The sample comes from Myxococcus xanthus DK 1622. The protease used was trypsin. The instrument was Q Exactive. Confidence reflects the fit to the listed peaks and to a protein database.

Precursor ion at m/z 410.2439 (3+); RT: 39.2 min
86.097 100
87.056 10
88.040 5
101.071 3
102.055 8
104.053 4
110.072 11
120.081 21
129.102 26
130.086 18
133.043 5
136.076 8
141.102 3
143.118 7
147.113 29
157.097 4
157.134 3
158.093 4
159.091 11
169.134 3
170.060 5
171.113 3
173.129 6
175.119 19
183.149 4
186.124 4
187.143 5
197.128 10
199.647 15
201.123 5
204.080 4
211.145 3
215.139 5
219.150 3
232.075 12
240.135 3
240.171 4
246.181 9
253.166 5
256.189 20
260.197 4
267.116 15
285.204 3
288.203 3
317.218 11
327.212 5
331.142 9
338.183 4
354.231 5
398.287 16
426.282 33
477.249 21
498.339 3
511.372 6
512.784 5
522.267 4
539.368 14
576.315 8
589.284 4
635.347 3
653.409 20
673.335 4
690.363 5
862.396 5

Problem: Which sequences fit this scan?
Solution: IRGVLNVC[Carbamidomethyl]AVK
Match confidence: very high

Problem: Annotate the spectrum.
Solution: 147.113 = y1, 246.181 = y2, 317.218 = y3, 477.249 = y4, 576.315 = y5, 690.363 = y6, 327.212 = b3, 426.282 = b4, 539.368 = b5, 653.409 = b6, 129.102 = y1-18, 130.086 = y1-17, 673.335 = y6-17, 253.166 = b2-17, 398.287 = a4, 511.372 = a5, 143.118 = internal AV-28, 157.097 = internal GV, 171.113 = internal AV, 204.080 = internal C[Carbamidomethyl]A-28, 232.075 = internal C[Carbamidomethyl]A, 331.142 = internal VC[Carbamidomethyl]A, 86.097 = immonium L/I, 87.056 = immonium N, 133.043 = immonium C(cam)

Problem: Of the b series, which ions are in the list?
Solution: b3, b4, b5 and b6.

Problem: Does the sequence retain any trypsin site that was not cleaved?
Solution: 1; cleavage was missed after R2.